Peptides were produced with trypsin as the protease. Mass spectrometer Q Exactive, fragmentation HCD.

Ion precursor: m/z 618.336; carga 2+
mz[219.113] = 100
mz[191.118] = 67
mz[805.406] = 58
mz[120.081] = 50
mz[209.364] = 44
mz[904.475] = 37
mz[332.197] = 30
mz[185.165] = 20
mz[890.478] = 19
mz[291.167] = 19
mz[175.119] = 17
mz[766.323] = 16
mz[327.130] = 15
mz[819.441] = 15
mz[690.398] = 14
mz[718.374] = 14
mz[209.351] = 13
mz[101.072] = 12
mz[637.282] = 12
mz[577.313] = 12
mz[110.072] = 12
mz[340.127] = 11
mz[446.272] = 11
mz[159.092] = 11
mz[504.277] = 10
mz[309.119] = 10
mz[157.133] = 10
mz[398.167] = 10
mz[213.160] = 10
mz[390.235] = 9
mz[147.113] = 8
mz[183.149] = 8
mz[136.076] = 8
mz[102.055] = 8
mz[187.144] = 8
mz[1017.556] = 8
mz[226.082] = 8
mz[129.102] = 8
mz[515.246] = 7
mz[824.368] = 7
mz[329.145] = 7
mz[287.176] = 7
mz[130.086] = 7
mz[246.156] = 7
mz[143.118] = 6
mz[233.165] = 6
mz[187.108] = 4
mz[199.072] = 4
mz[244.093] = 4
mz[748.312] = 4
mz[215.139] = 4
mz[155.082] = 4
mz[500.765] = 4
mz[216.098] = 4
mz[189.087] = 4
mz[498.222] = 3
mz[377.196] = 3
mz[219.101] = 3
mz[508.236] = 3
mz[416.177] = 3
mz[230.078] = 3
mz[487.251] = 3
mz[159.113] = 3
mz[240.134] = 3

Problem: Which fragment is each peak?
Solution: y1 = 147.113; y3 = 291.167; y4 = 390.235; y5 = 504.277; y7 = 718.374; y8 = 805.406; y9 = 904.475; y10 = 1017.556; b2 = 219.113; b3 = 332.197; y1-H2O = 129.102; y1-NH3 = 130.086; y5-NH3 = 487.251; y10-NH3++ = 500.765; a2 = 191.118; int. VS-CO = 159.113; int. IV-CO = 185.165; int. VS = 187.108; int. IV = 213.160; int. DN = 230.078; int. VDN = 329.145; int. SVDN = 416.177; immonium F = 120.081

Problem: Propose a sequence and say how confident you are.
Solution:
- AFIVSVDNVGSK (prob. 99%)

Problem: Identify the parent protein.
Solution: 60S acidic ribosomal protein P0 (A0A1I8IMU8), residues 27 to 38; it is shared, with other genes numbering 1.

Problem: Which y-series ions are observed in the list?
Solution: y1, y3, y4, y5, y7, y8, y9 and y10.

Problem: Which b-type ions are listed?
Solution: b2 and b3.